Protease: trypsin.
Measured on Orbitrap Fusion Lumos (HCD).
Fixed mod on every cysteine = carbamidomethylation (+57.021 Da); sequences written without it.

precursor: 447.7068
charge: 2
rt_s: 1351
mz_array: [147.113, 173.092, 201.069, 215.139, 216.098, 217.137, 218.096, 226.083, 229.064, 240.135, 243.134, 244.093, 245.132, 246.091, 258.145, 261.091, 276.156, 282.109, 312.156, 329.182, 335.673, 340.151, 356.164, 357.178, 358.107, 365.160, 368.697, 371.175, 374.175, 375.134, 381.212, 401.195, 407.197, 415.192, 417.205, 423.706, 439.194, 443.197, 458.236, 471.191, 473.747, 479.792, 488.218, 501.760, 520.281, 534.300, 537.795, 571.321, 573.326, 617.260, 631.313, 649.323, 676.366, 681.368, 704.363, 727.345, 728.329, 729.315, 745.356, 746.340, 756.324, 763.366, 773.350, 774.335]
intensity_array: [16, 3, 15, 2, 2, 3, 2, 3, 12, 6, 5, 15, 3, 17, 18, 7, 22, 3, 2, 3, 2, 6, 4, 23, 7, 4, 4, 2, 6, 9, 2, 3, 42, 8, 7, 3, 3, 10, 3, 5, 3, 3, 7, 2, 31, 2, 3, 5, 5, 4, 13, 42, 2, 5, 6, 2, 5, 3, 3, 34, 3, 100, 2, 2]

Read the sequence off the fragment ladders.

The precursor at m/z 447.7068 with charge 2+ has a neutral mass of 893.399 Da.

y series, read from the C-terminus, beginning at water plus a proton (19.018):
y1 147.113: +128.095 = K
y2 276.156: +129.043 = E
y3 407.197: +131.041 = M
y4 520.281: +113.084 = L/I
y5 649.323: +129.042 = E
y6 763.366: +114.043 = N
From the end of the y ladder to the whole peptide (MH+): 131.04 = M

b ladder as read from the N-terminus, with a proton (1.007) as the base:
b2 246.091: +245.084 = a gap that fits M + N (order open)
b3 375.134: +129.043 = E
b4 488.218: +113.084 = L/I
Whole peptide (MH+, less water) minus the last b ion: 388.18 = an unassigned stretch

The peptide in the match is MNELMEK, at 893.399 Da by calculation. Caveat: nothing in these steps tells L from I.

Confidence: high, 99%
Marked peaks:
147.113: y1
276.156: y2
407.197: y3
520.281: y4
649.323: y5
763.366: y6
246.091: b2
375.134: b3
488.218: b4
258.145: y2-H2O
631.313: y5-H2O
745.356: y6-H2O
746.340: y6-NH3
229.064: b2-NH3
358.107: b3-NH3
471.191: b4-NH3
218.096: a2
439.194: prec-NH3++
215.139: internal EL-CO
216.098: internal NE-CO
217.137: internal LM-CO
226.083: internal NE-H2O
243.134: internal EL
244.093: internal NE
245.132: internal LM
261.091: internal ME
356.164: internal ELM-H2O
357.178: internal NEL
374.175: internal ELM